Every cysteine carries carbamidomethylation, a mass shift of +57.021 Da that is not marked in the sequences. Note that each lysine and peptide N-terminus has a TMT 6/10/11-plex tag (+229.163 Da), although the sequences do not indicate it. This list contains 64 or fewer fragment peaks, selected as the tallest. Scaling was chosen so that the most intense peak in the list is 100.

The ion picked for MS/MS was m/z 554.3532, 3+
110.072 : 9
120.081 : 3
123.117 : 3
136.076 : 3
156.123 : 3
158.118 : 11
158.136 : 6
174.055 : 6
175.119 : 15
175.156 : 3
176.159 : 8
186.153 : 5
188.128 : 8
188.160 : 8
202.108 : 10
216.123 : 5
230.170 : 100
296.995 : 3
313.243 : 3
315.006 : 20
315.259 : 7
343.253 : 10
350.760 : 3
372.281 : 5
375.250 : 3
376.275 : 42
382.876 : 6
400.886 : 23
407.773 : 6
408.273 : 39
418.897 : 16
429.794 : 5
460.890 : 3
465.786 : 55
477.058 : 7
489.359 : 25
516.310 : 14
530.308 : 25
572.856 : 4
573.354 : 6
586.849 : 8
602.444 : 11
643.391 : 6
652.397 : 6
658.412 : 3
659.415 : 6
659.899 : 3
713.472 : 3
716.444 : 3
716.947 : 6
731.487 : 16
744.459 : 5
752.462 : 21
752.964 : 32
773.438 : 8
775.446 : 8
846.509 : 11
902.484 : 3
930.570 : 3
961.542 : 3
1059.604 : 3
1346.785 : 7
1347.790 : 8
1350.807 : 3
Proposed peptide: LKDDEILK (0.95); else LDKDEIIK (0.05)
Mods: only the fixed ones
Precursor error: -0.1 ppm
Matched intensity: 52%
Backbone bonds with an ion: 7 of 7
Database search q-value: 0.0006
Taxon: Mus musculus
Assignments under the best match: 230.170 -> whole tag; 315.259 -> a1; 343.253 -> b1; 350.760 -> b2^2; 376.275 -> y1; 408.273 -> b3^2; 465.786 -> b4^2; 489.359 -> y2; 530.308 -> b5^2; 586.849 -> b6^2; 602.444 -> y3; 643.391 -> b7^2; 659.899 -> y7^2; 713.472 -> y4-H2O; 731.487 -> y4; 846.509 -> y5; 930.570 -> b4; 961.542 -> y6; 1059.604 -> b5

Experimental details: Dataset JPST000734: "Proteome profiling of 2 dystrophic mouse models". In terms of species, the sample is from Mus musculus. Proteolytic enzyme: trypsin. Data were collected with HCD fragmentation on Q Exactive.